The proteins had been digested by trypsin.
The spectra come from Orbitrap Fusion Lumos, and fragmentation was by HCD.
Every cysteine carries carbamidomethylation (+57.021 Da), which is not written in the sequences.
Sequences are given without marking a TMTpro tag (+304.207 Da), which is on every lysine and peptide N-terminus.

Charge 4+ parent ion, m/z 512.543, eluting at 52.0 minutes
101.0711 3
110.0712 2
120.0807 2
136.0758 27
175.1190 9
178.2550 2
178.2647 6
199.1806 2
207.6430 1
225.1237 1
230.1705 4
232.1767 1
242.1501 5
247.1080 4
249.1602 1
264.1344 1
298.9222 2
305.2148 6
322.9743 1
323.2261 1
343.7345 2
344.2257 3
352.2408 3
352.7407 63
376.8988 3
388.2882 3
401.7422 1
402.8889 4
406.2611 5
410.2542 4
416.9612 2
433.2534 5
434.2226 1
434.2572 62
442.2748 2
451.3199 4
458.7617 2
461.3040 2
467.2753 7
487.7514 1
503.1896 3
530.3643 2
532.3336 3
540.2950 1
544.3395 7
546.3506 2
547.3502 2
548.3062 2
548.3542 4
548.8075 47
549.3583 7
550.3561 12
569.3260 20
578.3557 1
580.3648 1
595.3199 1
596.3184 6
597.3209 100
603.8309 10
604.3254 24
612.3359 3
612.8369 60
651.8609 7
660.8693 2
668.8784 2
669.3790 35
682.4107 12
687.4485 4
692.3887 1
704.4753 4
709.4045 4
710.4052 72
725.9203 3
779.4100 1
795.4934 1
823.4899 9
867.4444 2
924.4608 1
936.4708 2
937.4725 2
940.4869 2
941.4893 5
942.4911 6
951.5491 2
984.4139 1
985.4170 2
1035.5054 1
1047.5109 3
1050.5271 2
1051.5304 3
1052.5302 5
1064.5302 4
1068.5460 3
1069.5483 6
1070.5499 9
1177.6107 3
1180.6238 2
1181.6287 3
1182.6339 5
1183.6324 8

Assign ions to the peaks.
- y1, 175.1190
- y3, 704.4753
- y3 2+, 352.7407
- y4 2+, 410.2542
- y5 2+, 467.2753
- y6 2+, 548.8075
- y7 2+, 612.8369
- y8 2+, 669.3790
- y9 2+, 725.9203
- b1, 434.2572
- b2, 597.3209
- b3, 710.4052
- b4, 823.4899
- b5, 951.5491
- y3-NH3, 687.4485
- y3-NH3 2+, 344.2257
- y4-NH3 2+, 401.7422
- y5-NH3 2+, 458.7617
- y6-NH3 2+, 540.2950
- y7-H2O 2+, 603.8309
- y7-NH3 2+, 604.3254
- y8-NH3 2+, 660.8693
- b3-H2O, 692.3887
- a1, 406.2611
- a2, 569.3260
- a3, 682.4107
- a4, 795.4934
- LQ internal, 242.1501
- PK internal, 530.3643
- imm. Q, 101.0711
- imm. Y, 136.0758
- cleaved tag, 305.2148

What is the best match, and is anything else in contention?
EYLLQYNDPKR [0.99]

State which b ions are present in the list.
b1, b2, b3, b4 and b5.